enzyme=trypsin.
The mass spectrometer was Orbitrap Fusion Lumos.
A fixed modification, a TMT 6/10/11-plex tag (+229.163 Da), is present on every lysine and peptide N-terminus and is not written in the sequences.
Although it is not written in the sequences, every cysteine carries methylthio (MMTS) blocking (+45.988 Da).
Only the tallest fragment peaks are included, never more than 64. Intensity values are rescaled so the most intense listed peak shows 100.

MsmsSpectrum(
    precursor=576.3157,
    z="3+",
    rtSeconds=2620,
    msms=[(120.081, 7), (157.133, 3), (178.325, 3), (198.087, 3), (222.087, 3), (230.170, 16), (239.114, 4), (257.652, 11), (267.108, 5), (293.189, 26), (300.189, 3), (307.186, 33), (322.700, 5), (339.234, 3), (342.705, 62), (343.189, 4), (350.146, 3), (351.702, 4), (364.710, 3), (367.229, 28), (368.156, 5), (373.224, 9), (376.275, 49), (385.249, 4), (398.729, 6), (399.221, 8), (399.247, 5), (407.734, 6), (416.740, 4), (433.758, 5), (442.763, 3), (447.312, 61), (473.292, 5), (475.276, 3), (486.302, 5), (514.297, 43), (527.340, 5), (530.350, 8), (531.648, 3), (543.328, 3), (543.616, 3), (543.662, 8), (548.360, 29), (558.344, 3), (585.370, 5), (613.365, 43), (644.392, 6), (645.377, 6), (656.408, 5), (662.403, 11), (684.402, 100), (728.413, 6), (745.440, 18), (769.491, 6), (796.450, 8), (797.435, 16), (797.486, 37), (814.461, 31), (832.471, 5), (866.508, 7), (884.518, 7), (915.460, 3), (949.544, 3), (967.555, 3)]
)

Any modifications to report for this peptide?
Yes, it is modified: phosphorylation on T7.

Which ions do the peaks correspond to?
{"376.275": "y1", "447.312": "y2", "548.360": "y3", "662.403": "y4", "367.229": "b1", "514.297": "b2", "257.652": "b2^2", "613.365": "b3", "307.186": "b3^2", "684.402": "b4", "342.705": "b4^2", "797.486": "b5", "399.247": "b5^2", "884.518": "b6", "442.763": "b6^2", "530.350": "y3-H2O", "644.392": "y4-H2O", "645.377": "y4-NH3", "322.700": "y4-H2O^2", "745.440": "y5-H3PO4", "373.224": "y5-H3PO4^2", "832.471": "y6-H3PO4", "416.740": "y6-H3PO4^2", "866.508": "b6-H2O", "433.758": "b6-H2O^2", "967.555": "b7-H3PO4", "339.234": "a1", "486.302": "a2", "585.370": "a3", "656.408": "a4", "769.491": "a5", "120.081": "immonium F", "230.170": "cleaved tag"}

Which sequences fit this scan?
HFVALST[+79.9663]NTAK [high, 98%]

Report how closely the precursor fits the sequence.
A theoretical m/z of 576.3146 puts the error at +1.9 ppm.

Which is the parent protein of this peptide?
Glucose-6-phosphate isomerase (Gpi, P06745), residues 242 to 252 (other genes whose proteins hold it: 1).

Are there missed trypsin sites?
None.

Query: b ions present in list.
b1, b2, b3, b4, b5 and b6.